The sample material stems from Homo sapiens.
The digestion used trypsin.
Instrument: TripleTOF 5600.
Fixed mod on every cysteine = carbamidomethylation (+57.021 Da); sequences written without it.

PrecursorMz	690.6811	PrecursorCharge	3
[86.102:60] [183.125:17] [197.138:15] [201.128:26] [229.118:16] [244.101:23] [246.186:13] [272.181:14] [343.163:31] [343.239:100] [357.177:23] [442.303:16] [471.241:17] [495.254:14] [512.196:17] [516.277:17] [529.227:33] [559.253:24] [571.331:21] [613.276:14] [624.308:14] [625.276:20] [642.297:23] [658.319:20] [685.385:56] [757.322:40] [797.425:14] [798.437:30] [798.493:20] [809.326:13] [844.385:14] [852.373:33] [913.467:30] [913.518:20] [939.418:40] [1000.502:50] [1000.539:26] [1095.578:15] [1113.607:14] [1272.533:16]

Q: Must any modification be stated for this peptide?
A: The answer is no.

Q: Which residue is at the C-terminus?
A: Lysine, written K.

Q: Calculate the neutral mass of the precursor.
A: From (m/z − 1.00728) × 3 we get 2069.021 Da.

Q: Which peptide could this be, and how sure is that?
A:
1. LDGNELDLSLSDLNEVPVK, probability 0.99

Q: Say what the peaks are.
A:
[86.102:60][none] [183.125:17][none] [197.138:15][none] [201.128:26][none] [229.118:16][b2] [244.101:23][none] [246.186:13][y2] [272.181:14][none] [343.163:31][internal DLN] [343.239:100][y3] [357.177:23][internal NEL] [442.303:16][y4] [471.241:17][internal ELDL] [495.254:14][none] [512.196:17][b5-NH3] [516.277:17][none] [529.227:33][b5] [559.253:24][none] [571.331:21][none] [613.276:14][none] [624.308:14][b6-H2O] [625.276:20][b6-NH3] [642.297:23][b6] [658.319:20][none] [685.385:56][y6] [757.322:40][b7] [797.425:14][none] [798.437:30][none] [798.493:20][none] [809.326:13][none] [844.385:14][none] [852.373:33][none] [913.467:30][none] [913.518:20][none] [939.418:40][none] [1000.502:50][none] [1000.539:26][y9] [1095.578:15][none] [1113.607:14][y10] [1272.533:16][none]

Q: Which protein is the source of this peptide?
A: Leucine-rich repeat-containing protein 59 (LRRC59, Q96AG4), residues 15 to 33.

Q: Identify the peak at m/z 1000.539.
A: m/z 1000.539 is labelled y9, which refers to the last 9 residues (SDLNEVPVK), charge 1+.

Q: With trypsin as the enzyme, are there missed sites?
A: Count: 0.

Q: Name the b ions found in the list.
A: b2, b5, b6 and b7.